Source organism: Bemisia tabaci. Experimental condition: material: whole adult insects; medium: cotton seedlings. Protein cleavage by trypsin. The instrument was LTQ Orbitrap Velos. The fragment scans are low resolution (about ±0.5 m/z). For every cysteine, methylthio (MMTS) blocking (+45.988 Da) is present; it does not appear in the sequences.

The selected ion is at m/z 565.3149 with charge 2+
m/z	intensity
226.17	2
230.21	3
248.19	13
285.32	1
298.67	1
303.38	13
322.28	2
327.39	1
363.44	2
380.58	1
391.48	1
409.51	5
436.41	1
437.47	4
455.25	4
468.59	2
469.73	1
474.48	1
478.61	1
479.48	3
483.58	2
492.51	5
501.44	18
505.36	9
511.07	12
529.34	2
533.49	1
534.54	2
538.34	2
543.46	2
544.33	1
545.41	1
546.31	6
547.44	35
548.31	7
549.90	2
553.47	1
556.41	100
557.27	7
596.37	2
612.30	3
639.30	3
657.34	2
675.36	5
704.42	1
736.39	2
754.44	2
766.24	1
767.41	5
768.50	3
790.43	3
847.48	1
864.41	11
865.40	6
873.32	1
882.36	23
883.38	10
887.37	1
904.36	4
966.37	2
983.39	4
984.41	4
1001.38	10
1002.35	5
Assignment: KPNDIAKDTK (confidence 0.99)
Calculated mass: 1128.6139 Da
Precursor error: +1.2 ppm
Intensity explained: 56%
Residues whose order the peaks leave open: I5-A6, T9-K10
Ion assignments:
mz,ion
248.19,y2
675.36,y6
790.43,y7
904.36,y8
1001.38,y9
501.44,y9^2
226.17,b2
455.25,b4
639.30,b6
767.41,b7
882.36,b8
230.21,y2-H2O
864.41,b8-H2O
556.41,p-H2O^2
768.50,b7 isotope
883.38,b8 isotope
1002.35,y9 isotope